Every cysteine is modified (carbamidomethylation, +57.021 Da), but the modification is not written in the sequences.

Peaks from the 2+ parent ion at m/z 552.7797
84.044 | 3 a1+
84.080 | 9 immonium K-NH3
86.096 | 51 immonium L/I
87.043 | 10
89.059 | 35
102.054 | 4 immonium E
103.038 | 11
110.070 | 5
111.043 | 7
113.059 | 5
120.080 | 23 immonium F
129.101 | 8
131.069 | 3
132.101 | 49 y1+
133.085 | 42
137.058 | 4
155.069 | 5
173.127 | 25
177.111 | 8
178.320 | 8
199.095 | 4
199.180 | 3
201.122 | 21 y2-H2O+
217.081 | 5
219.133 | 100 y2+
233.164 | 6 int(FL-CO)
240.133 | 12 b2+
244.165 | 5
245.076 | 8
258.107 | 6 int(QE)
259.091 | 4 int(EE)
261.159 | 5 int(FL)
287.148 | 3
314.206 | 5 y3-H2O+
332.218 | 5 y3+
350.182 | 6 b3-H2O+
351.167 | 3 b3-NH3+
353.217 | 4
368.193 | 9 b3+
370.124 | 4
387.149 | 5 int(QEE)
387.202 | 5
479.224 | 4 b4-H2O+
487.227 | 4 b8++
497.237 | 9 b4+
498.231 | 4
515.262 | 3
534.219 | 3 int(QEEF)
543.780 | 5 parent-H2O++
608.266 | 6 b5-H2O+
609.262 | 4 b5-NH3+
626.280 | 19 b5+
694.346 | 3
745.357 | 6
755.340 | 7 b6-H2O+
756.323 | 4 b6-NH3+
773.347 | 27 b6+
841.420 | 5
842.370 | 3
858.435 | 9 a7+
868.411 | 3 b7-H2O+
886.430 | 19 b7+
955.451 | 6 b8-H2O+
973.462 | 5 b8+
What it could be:
1. (pyro)-QKQEEFLSL: 99%
PTMs: cyclisation to pyroglutamate on the N-terminus | Molecular formula: C50H77N11O17 | Error: -4.6 ppm | Cleavages seen: 7 of 8 | Protein's organism: Methanococcus maripaludis | Neutral mass: 1103.545 Da | Order taken from the database: Q1-K2

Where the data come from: Sample: Methanococcus maripaludis. Experimental condition: material: Strep-Tactin affinity-purified protein complexes. Proteins were digested with trypsin. MS instrument: Orbitrap Fusion Lumos.